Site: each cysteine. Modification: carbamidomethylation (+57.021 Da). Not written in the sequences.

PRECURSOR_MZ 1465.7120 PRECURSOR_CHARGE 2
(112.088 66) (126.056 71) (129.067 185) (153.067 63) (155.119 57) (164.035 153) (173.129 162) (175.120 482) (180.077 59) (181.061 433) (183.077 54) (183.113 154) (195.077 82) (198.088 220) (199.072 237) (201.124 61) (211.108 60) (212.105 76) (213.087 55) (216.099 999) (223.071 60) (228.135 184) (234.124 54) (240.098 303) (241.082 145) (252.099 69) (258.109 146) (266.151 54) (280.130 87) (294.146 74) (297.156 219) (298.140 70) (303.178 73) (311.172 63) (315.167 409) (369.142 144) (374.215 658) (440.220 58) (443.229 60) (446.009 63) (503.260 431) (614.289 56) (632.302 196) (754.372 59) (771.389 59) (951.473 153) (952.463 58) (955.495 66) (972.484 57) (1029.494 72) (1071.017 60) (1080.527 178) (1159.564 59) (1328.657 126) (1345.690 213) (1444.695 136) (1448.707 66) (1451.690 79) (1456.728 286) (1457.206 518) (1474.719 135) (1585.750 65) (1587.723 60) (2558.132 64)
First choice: SQVQSLEQEVAQEEGTSQALREEAQR
ID confidence: 90%
Calculated mass: 2929.4013 Da; Precursor mass error: +2.8 ppm; Cleavages seen: 11 of 25; Protein match: Centrosomal protein of 85 kDa (CEP85, Q6P2H3); Position in protein: 595-620; Species: Homo sapiens
Marked peaks: 175.120: y1 +R, 303.178: y2 +Q, 374.215: y3 +A, 503.260: y4 +E, 632.302: y5 +E, 1345.690: y12, 1474.719: y13 +E, 951.473: y17(2+), 216.099: b2 +SQ, 315.167: b3 +V, 443.229: b4 +Q, 1029.494: b9, 1585.750: b14, 614.289: y5-H2O, 955.495: y8-NH3, 1328.657: y12-NH3, 1071.017: y19-H2O(2+), 198.088: b2-H2O, 199.072: b2-NH3, 297.156: b3-H2O, 298.140: b3-NH3, 754.372: b7-H2O, 1456.728: p-H2O(2+), 1457.206: p-NH3(2+), 173.129: SL-CO internal, 183.113: SL-H2O internal, 201.124: SL internal, 228.135: QV internal, 240.098: EQ-H2O internal, 258.109: EQ internal, 112.088: imm R-NH3

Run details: Material from Homo sapiens was analysed. Proteolysis: trypsin. Spectra were acquired by HCD fragmentation.